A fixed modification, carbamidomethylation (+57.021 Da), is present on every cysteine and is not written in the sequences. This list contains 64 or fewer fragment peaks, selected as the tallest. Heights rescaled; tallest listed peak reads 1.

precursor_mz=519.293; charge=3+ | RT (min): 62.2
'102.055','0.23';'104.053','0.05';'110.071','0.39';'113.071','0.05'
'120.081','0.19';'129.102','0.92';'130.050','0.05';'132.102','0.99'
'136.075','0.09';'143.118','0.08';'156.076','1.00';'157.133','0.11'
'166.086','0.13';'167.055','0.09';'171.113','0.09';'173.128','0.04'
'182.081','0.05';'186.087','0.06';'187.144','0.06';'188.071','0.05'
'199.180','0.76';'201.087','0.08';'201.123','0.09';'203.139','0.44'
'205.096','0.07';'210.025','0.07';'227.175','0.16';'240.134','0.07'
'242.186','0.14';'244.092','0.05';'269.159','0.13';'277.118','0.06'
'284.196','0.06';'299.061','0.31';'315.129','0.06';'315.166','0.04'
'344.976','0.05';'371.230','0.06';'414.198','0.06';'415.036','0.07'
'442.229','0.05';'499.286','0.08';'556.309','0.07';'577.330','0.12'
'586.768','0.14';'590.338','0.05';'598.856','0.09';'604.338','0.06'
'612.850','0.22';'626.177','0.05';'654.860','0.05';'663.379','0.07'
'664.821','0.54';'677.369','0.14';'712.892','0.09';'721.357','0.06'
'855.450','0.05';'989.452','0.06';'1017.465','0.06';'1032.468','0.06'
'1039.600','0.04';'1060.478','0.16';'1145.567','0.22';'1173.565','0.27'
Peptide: IKEQKLGLENAEAL
How sure: 0.99
Could also be: nothing close
Formula: C68H118N18O23
Monoisotopic mass: 1554.8617 Da
Cleavages seen: 8 of 13
From protein: RNA-binding protein RO60 (RO60, P10155)
Residues: 48-61
Taxon: Homo sapiens
Precursor neutral mass: 1554.857 Da
Order taken from the database: I1-K2, K5-E9
Fragment matches:
'102.055','0.23' E immonium;'104.053','0.05' ?;'110.071','0.39' ?;'113.071','0.05' ?
'120.081','0.19' ?;'129.102','0.92' ?;'130.050','0.05' ?;'132.102','0.99' y1
'136.075','0.09' ?;'143.118','0.08' ?;'156.076','1.00' ?;'157.133','0.11' ?
'166.086','0.13' ?;'167.055','0.09' ?;'171.113','0.09' ?;'173.128','0.04' ?
'182.081','0.05' ?;'186.087','0.06' ?;'187.144','0.06' ?;'188.071','0.05' ?
'199.180','0.76' ?;'201.087','0.08' ?;'201.123','0.09' ?;'203.139','0.44' y2
'205.096','0.07' ?;'210.025','0.07' ?;'227.175','0.16' ?;'240.134','0.07' ?
'242.186','0.14' b2;'244.092','0.05' ?;'269.159','0.13' ?;'277.118','0.06' ?
'284.196','0.06' int LGL;'299.061','0.31' ?;'315.129','0.06' int ENA;'315.166','0.04' ?
'344.976','0.05' ?;'371.230','0.06' b3;'414.198','0.06' int GLEN;'415.036','0.07' ?
'442.229','0.05' ?;'499.286','0.08' b4;'556.309','0.07' ?;'577.330','0.12' b10++
'586.768','0.14' ?;'590.338','0.05' ?;'598.856','0.09' ?;'604.338','0.06' b11-NH3++
'612.850','0.22' b11++;'626.177','0.05' ?;'654.860','0.05' ?;'663.379','0.07' ?
'664.821','0.54' ?;'677.369','0.14' b12++;'712.892','0.09' b13++;'721.357','0.06' ?
'855.450','0.05' ?;'989.452','0.06' ?;'1017.465','0.06' ?;'1032.468','0.06' ?
'1039.600','0.04' b9;'1060.478','0.16' ?;'1145.567','0.22' ?;'1173.565','0.27' ?

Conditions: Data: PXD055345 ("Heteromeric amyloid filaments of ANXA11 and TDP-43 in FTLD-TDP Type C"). Organism of origin: Homo sapiens. Digestion: chymotrypsin. Fragmentation: HCD; instrument: Q Exactive Plus.